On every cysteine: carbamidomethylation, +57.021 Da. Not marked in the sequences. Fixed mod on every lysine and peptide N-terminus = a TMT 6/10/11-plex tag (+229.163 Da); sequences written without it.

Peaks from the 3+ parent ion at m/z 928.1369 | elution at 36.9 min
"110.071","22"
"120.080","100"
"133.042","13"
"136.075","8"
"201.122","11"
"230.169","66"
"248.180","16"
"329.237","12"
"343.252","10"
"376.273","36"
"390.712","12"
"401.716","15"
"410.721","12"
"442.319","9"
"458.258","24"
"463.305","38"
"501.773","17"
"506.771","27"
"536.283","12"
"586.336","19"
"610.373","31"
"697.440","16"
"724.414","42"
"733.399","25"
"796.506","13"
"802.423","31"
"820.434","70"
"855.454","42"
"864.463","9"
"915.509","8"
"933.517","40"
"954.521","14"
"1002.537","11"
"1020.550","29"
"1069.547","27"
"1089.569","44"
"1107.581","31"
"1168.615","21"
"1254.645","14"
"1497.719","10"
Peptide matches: {"INEFSISSFCTVVDVMNFSK": 0.99}
Elemental formula: C119[13C]8H198N26[15N]2O37S2 | Theoretical neutral mass: 2781.4123 Da | Precursor mass error: -8.4 ppm | Matched intensity: 78% | Bonds covered: 16 of 19 | Measured neutral mass: 2781.389 Da
Fragment annotation:
"110.071","22" (unknown)
"120.080","100" (immonium F)
"133.042","13" (immonium C(cam))
"136.075","8" (unknown)
"201.122","11" (int(SI))
"230.169","66" (tag ion)
"248.180","16" (unknown)
"329.237","12" (unknown)
"343.252","10" (b1)
"376.273","36" (y1)
"390.712","12" (unknown)
"401.716","15" (unknown)
"410.721","12" (unknown)
"442.319","9" (unknown)
"458.258","24" (unknown)
"463.305","38" (y2)
"501.773","17" (unknown)
"506.771","27" (unknown)
"536.283","12" (unknown)
"586.336","19" (b3)
"610.373","31" (y3)
"697.440","16" (unknown)
"724.414","42" (y4)
"733.399","25" (b4)
"796.506","13" (unknown)
"802.423","31" (b5-H2O)
"820.434","70" (b5)
"855.454","42" (y5)
"864.463","9" (unknown)
"915.509","8" (b6-H2O)
"933.517","40" (b6)
"954.521","14" (y6)
"1002.537","11" (b7-H2O)
"1020.550","29" (b7)
"1069.547","27" (y7)
"1089.569","44" (b8-H2O)
"1107.581","31" (b8)
"1168.615","21" (y8)
"1254.645","14" (b9)
"1497.719","10" (b11-H2O)

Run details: The protease used was trypsin. Frag. method: HCD.